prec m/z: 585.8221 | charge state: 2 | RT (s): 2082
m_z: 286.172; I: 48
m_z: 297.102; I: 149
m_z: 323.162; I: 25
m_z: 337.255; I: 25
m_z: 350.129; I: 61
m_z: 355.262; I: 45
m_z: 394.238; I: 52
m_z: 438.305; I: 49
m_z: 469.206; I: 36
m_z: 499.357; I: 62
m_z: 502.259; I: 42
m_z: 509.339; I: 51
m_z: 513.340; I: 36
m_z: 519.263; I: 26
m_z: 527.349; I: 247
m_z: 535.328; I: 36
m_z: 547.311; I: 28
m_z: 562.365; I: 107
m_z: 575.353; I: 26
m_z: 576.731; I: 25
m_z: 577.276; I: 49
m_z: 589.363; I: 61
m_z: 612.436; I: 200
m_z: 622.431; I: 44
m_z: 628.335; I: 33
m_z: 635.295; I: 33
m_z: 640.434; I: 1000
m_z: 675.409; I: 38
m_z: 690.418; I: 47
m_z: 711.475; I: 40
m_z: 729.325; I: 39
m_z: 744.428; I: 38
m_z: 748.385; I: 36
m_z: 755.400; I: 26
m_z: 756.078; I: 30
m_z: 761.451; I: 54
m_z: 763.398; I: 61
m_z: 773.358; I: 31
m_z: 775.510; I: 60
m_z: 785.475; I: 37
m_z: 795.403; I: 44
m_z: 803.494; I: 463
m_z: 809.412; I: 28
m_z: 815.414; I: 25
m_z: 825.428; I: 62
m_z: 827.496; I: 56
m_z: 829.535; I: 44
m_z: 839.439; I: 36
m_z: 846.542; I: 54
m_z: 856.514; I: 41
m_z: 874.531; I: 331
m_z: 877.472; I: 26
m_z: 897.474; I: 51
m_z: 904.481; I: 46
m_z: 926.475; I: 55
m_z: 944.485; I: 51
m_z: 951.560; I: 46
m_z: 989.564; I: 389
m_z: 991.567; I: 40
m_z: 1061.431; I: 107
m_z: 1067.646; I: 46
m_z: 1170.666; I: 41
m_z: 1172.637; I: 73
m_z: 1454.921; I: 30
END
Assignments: 286.17 int. ITA; 297.10 y2; 337.26 b3-H2O; 350.13 y3-H2O; 355.26 b3; 438.31 b4-H2O; 499.36 a5; 509.34 b5-H2O; 527.35 b5; 612.44 a6; 622.43 b6-H2O; 640.43 b6; 775.51 a7; 785.48 b7-H2O; 803.49 b7; 846.54 a8; 856.51 b8-H2O; 874.53 b8; 989.56 b9
ID: KLITAIYADY (firm)
PTMs: none | Molecular formula: C56H87N11O16 | Error: -3.1 ppm | Backbone bonds with an ion: 6 of 9 | Source protein: WD repeat-containing protein 11 (WDR11, Q9BZH6) | Protein positions: 1174-1183 | Order not fixed by the main ion series: K1-I3, T4-A5

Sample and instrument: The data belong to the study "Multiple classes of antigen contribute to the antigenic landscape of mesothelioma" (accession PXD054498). The origin of the sample is Homo sapiens. Experimental condition: material: pleural effusion cells; clinical group: epithelioid malignant pleural mesothelioma; extract: HLA class I peptides (W6/32 immunoprecipitation). Which protease was used? None; the peptides were measured undigested. Data acquired on Bruker Daltonics timsTOF series.